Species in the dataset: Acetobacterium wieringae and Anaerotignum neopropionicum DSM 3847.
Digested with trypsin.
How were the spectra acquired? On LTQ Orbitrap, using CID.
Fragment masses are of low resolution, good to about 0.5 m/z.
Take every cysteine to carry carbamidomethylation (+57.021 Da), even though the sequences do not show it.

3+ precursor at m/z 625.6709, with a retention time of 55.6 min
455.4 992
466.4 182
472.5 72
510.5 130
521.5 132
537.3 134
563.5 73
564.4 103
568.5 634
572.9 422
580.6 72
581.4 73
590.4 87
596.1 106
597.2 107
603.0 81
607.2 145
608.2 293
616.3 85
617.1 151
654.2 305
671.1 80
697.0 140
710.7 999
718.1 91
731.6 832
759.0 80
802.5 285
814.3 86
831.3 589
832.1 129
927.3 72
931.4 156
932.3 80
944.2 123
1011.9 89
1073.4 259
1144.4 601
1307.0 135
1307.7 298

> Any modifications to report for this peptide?
No modifications to list.

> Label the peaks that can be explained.
455.4 (y4), 568.5 (y5 +I), 731.6 (y6 +Y), 802.5 (y7 +A), 931.4 (y8 +E), 466.4 (y8^2), 718.1 (y12^2), 831.3 (b7), 472.5 (b8^2 +I), 1073.4 (b9 +E), 537.3 (b9^2), 1144.4 (b10 +A), 572.9 (b10^2), 1307.7 (b11 +Y), 654.2 (b11^2), 710.7 (b12^2 +I), 814.3 (b7-NH3), 927.3 (b8-NH3), 932.3 (y8+i)

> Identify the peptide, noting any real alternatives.
- IVDLFNEIEAYIPNPK [near certain]